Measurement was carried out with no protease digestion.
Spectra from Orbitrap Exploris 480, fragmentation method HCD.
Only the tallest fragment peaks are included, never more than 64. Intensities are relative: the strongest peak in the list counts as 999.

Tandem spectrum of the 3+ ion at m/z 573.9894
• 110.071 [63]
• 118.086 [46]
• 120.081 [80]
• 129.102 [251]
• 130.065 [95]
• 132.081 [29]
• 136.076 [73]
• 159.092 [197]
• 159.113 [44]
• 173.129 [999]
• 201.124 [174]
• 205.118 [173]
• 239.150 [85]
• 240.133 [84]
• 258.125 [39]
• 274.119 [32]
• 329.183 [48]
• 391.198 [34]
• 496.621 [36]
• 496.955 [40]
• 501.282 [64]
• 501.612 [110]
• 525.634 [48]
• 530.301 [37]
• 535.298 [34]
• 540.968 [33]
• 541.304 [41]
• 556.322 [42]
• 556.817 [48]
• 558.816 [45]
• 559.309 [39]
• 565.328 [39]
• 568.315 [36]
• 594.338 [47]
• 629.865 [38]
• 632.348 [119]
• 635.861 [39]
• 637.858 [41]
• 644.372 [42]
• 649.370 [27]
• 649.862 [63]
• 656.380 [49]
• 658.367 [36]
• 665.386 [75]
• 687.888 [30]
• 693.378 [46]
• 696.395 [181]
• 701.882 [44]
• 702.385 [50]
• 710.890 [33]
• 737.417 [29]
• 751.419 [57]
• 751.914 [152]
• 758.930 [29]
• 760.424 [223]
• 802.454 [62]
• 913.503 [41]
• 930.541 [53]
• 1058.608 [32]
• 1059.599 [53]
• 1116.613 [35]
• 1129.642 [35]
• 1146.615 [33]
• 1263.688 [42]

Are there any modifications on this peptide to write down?
No, nothing to report.

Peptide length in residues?
15 residues in total.

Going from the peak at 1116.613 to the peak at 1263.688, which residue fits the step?
It works out to 147.075, which fits phenylalanine (F) (residue mass 147.068).

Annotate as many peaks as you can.
118.086 (y1+) | 205.118 (y2+) | 391.198 (y3+) | 1059.599 (y9+) | 530.301 (y9++) | 1116.613 (y10+) | 558.816 (y10++) | 1263.688 (y11+) | 632.348 (y11++) | 696.395 (y12++) | 760.424 (y13++) | 201.124 (b2+) | 329.183 (b3+) | 629.865 (b11++) | 665.386 (b12++) | 687.888 (y12-NH3++) | 751.419 (y13-H2O++) | 751.914 (y13-NH3++) | 556.817 (b10-H2O++) | 656.380 (b12-H2O++) | 173.129 (a2+) | 568.315 (prec-NH3+++) | 258.125 (int(AW)) | 274.119 (int(WS)) | 120.081 (imm F) | 159.092 (imm W)

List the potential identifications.
SIQKFGERALKAWSV - firm, 99%

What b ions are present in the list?
b2, b3, b11 and b12.

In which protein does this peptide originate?
Albumin (ALB, P02769, Bos taurus), residues 225 to 239.

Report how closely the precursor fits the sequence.
That is an error of -0.2 ppm, since the calculated m/z is 573.9895.

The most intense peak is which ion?
m/z 173.129 is assigned as a2+, that is, the first 2 residues (SI), charge 1+, minus CO.